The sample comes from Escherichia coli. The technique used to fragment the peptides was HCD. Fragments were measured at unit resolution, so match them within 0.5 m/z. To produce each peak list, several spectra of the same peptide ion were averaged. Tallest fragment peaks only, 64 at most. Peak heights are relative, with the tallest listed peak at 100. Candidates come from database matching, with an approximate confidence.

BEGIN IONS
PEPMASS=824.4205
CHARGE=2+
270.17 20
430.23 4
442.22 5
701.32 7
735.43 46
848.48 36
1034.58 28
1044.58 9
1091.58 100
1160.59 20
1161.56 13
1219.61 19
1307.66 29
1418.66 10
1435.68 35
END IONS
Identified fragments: 735.43 [y6], 848.48 [y7], 1034.58 [y9], 1091.58 [y10], 1219.61 [y11], 1435.68 [y13], 1418.66 [y13-NH3]
Top hit: LVESQGGEIIFN[Deamidated]GQR, probability 90%
Mods: deamidation on N12; Elemental formula: C71H114N20O25; Monoisotopic mass: 1646.8264 Da; Explained intensity: 72%; Backbone bonds with an ion: 6 of 14; Protein match: Glutathione import ATP-binding protein GsiA (gsiA, P75796); Position in protein: 373-387; Organism: Escherichia coli; Order not shown by the fragments: L1-V2, E3-S4, G7-E8, I10-R15